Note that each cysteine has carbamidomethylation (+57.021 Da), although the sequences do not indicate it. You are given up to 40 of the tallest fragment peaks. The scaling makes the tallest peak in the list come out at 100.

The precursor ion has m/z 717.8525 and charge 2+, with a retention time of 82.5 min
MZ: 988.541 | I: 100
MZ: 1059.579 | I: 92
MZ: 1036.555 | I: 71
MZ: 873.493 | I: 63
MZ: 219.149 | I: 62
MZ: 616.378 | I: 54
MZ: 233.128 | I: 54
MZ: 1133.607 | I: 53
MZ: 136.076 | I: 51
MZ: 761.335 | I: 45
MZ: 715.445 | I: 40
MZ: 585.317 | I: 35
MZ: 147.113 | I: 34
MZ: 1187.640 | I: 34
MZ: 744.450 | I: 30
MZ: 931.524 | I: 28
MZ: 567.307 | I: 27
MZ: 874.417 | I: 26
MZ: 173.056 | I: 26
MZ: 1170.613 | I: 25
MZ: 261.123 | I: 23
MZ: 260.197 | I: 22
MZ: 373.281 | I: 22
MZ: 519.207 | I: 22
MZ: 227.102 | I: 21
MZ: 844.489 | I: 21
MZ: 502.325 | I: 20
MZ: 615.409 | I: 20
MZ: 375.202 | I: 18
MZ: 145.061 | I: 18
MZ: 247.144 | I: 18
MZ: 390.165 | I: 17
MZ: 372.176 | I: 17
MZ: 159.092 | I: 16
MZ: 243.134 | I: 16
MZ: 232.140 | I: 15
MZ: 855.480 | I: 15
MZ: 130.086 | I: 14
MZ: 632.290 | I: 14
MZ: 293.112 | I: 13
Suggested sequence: GDEPYEELEILK
Confidence in the match: 99%
Other candidates: nothing close
Modifications: none | Chemical formula: C64H99N13O24 | Error: -1.5 ppm | Matched intensity: 46% | Backbone bonds with an ion: 10 of 11 | Source protein: 4-hydroxy-3-methylbut-2-en-1-yl diphosphate synthase (ferredoxin), chloroplastic (KK1_038311, A0A151RCK5) | Position in protein: 523-534 | Taxon: Cajanus cajan | Neutral mass: 1433.690 Da
Identified fragments: 147.113 -> y(1) +K | 260.197 -> y(2) +L | 373.281 -> y(3) +I | 502.325 -> y(4) +E | 615.409 -> y(5) +L | 744.450 -> y(6) +E | 873.493 -> y(7) +E | 1036.555 -> y(8) +Y | 1133.607 -> y(9) +P | 567.307 -> y(9) 2+ | 173.056 -> b(2) +GD | 130.086 -> y(1)-NH3 | 855.480 -> y(7)-H2O | 145.061 -> a(2) | 372.176 -> int. EEL | 390.165 -> int. EPY | 519.207 -> int. EPYE | 632.290 -> int. PYEEL | 761.335 -> int. PYEELE | 136.076 -> Imm-Y

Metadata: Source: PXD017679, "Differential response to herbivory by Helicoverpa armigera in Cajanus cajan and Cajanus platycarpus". organism=Cajanus cajan. The sample: material: leaf. The enzyme used for digestion was trypsin. Data were collected on Q Exactive HF.